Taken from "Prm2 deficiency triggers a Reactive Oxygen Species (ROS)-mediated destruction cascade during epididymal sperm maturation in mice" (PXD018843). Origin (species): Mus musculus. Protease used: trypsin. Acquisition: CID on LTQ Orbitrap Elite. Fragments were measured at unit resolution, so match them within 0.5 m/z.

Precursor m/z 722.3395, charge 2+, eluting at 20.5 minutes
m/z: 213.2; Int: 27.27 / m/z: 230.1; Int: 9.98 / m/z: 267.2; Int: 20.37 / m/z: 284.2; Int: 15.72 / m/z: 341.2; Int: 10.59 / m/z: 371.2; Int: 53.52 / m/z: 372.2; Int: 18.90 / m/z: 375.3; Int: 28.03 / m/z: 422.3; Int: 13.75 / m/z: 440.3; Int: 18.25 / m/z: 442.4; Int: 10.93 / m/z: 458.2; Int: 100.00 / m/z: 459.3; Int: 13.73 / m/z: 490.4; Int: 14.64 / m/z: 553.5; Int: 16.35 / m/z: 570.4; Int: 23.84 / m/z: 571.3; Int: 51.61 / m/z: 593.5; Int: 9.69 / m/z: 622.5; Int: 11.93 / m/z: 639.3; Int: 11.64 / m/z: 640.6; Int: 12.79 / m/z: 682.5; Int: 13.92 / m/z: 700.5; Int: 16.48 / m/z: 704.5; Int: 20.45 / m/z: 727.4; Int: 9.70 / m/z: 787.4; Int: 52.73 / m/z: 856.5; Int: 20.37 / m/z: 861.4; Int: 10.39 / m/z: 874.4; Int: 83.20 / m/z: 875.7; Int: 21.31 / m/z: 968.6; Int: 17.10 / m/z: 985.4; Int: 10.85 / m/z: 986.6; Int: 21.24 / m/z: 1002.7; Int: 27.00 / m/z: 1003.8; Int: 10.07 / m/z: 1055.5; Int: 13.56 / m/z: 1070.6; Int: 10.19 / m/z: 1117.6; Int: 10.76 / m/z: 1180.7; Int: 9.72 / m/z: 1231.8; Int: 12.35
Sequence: VLNDQSSELSSQH [0.99]
Mods: none; Theoretical neutral mass: 1442.6638 Da; Taxon: Mus musculus; Neutral mass: 1442.664 Da; Peptide ends: one end was not made by the enzyme
Marked peaks:
- b2, 213.2
- y2-NH3, 267.2
- y2, 284.2
- y3, 371.2
- y3 M+1, 372.2
- y4-H2O, 440.3
- b4, 442.4
- y4, 458.2
- y4 M+1, 459.3
- b5, 570.4
- y5, 571.3
- b6-H2O, 639.3
- b7-NH3, 727.4
- y7, 787.4
- y8, 874.4
- b9, 986.6
- b10-H2O, 1055.5
- y10, 1117.6